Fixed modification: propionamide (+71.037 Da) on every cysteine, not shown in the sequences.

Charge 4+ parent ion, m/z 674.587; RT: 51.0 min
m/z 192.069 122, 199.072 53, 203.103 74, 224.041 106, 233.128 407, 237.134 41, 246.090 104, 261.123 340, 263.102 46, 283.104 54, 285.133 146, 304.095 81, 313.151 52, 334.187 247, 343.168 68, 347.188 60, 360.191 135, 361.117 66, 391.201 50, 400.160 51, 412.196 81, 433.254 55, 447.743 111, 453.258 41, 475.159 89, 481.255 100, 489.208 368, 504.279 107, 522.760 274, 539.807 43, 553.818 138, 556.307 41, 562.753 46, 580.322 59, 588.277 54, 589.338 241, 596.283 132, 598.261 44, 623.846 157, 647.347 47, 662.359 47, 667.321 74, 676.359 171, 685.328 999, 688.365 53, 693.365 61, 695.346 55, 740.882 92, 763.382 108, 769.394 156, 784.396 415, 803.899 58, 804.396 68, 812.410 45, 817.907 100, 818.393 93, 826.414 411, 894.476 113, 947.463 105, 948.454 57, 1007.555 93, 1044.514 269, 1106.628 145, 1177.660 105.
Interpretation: TTQANKHIIVACEGNPYVPVHFDA
Confidence: 0.99
Competing matches: none close
PTMs: only the fixed ones
Molecular formula: C120H183N33O36S
Bond coverage: 15 of 23
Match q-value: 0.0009
Protein: Ribonuclease pancreatic (RNASE1, P61823)
Organism: Bos taurus
Measured neutral mass: 2694.319 Da
Cleavage: one end was not made by the enzyme
Residues whose order the peaks leave open: Q3-H7, H21-A24
Peaks accounted for:
- 203.103: b2
- 233.128: int(PY-CO)
- 237.134: int(VH)
- 246.090: int(AC)
- 261.123: int(PY)
- 263.102: int(FD)
- 285.133: int(HF)
- 304.095: int(CE)
- 313.151: b3-H2O
- 334.187: int(PVH)
- 343.168: y6 2+
- 360.191: int(PYV)
- 361.117: int(CEG)
- 391.201: b7 2+
- 400.160: int(HFD)
- 433.254: int(VPVH)
- 447.743: b8 2+
- 475.159: int(CEGN)
- 481.255: int(PVHF)
- 489.208: y4
- 504.279: b9 2+
- 522.760: y9 2+
- 553.818: b10 2+
- 588.277: y5
- 589.338: b11 2+
- 596.283: int(PVHFD)
- 667.321: y6-H2O
- 676.359: b12 2+
- 685.328: y6
- 740.882: b13 2+
- 763.382: b7-H2O
- 769.394: b14 2+
- 784.396: y7
- 817.907: b15-NH3 2+
- 826.414: b15 2+
- 894.476: b8
- 947.463: y8
- 1007.555: b9
- 1044.514: y9
- 1106.628: b10
- 1177.660: b11

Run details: The sample originates from Mus musculus. Sample conditions: strain: NIH-3T3; material: fibroblast cells; treatment: retroviral transduction of ARHGAP36-LAP; time: 24 hours after transduction; medium: DMEM with 10% calf serum; extract: LAP tandem affinity purification (anti-GFP and S-protein beads), on-bead digest. The proteins underwent trypsin digestion.